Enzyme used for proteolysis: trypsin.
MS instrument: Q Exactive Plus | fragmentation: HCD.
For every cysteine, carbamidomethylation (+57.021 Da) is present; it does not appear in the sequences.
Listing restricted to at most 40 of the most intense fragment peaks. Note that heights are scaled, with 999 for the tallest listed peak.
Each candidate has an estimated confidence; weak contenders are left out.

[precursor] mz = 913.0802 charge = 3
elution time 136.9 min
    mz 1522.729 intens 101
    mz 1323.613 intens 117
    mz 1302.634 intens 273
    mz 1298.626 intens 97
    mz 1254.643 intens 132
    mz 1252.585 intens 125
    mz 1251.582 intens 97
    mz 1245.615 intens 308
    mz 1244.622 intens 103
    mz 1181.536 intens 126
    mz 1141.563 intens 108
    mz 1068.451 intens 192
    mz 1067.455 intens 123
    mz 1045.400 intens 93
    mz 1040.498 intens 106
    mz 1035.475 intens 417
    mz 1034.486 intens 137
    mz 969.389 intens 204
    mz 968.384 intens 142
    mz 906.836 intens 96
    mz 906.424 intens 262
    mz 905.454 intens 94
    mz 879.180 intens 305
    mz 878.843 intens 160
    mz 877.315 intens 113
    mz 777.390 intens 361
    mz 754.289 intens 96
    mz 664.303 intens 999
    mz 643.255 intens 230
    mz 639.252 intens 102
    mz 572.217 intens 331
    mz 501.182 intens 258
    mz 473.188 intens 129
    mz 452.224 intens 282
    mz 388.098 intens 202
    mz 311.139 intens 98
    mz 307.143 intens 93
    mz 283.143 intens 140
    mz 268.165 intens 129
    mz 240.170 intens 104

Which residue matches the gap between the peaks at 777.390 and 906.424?
The gap equals 129.034 and corresponds to glutamine (Q) with deamidation, which has a residue mass of 129.043.

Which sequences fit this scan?
YFYDQCPAVAGYGPIEQ[Deamidated]LPDYNR (confidence 95%)

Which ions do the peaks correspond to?
664.303 y5; 1035.475 y8; 777.390 y6; 1245.615 y10; 452.224 y3; 1302.634 y11; 906.424 y7; 283.143 a2; 268.165 int(PAV); 877.315 b6; 1522.729 y13; 311.139 b2; 1045.400 b8

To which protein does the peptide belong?
Cytochrome b-c1 complex subunit 1, mitochondrial (Uqcrc1, Q9CZ13), residues 448 to 470.